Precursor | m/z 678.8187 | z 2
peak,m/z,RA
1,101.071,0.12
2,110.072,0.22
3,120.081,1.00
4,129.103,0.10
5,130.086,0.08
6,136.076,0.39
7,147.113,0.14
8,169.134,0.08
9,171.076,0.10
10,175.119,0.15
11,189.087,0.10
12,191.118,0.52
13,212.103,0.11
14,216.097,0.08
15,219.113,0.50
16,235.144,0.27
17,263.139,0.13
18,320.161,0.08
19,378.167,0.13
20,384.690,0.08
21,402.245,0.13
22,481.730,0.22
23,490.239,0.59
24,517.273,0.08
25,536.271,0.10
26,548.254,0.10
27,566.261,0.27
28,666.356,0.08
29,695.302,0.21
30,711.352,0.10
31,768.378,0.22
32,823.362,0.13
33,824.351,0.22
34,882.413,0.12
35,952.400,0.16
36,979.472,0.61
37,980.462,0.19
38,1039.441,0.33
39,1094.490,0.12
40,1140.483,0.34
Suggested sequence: VYDPNGGHDNLR 99%
Mods: none | Calculated mass: 1355.6218 Da | Precursor error: +0.8 ppm | Bonds covered: 8 of 11 | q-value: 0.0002 | Observed mass: 1355.623 Da
Fragment annotation: 175.119 [y1], 402.245 [y3], 517.273 [y4], 711.352 [y6], 768.378 [y7], 384.690 [y7++], 882.413 [y8], 979.472 [y9], 490.239 [y9++], 1094.490 [y10], 263.139 [b2], 378.167 [b3], 481.730 [y9-NH3++], 235.144 [a2], 212.103 [internal PN], 110.072 [immonium H], 136.076 [immonium Y]

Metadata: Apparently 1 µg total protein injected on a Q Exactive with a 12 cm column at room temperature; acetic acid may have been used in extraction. The peptides come from proteins digested with trypsin. Which fragmentation method? HCD.